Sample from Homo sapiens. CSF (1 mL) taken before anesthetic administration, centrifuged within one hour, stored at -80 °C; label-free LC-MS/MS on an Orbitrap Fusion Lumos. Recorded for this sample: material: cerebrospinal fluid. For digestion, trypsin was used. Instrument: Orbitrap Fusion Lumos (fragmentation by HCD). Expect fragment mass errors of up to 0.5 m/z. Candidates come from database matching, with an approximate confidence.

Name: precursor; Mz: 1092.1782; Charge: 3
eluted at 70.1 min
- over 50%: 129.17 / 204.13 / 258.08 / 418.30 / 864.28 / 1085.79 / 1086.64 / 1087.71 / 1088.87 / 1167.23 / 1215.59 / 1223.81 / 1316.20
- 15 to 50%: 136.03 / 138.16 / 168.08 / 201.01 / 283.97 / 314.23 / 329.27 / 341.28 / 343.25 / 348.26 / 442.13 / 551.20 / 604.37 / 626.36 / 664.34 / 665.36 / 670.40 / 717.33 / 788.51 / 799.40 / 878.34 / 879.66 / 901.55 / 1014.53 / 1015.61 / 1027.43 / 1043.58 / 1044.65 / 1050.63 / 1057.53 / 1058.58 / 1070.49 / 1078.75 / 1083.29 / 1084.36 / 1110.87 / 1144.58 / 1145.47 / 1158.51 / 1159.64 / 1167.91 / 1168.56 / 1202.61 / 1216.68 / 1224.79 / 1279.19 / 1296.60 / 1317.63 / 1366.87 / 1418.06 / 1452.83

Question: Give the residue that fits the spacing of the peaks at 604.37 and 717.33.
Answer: Spacing 112.96 -> leucine or isoleucine (L/I), residue mass 113.08.

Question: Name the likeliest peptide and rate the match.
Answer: GAEIATTGQLYAAWDGGLDHCSPGWLADGSVR
Probability correct: 0.99

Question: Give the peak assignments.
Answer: 1167.23 [y22^2], 1085.79 [y21^2], 418.30 [y4], 258.08 [b3], 1316.20 [y25^2], 864.28 [y17^2], 129.17 [b2], 1223.81 [y23^2], 1057.53 [y10], 1014.53 [y19^2 or b20^2], 1144.58 [y11], 604.37 [y6], 442.13 [b5], 1452.83 [y28^2], 717.33 [y7], 1145.47 [y11 13C], 1058.58 [y10 13C], 626.36 [b7-H2O], 1366.87 [y26^2], 136.03 [imm. Y], 879.66 [b18-H2O^2]

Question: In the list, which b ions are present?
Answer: b2, b3 and b5.

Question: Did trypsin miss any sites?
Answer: No site was missed.

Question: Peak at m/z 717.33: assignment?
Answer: m/z 717.33 is labelled y7, which refers to the last 7 residues (LADGSVR), charge 1+.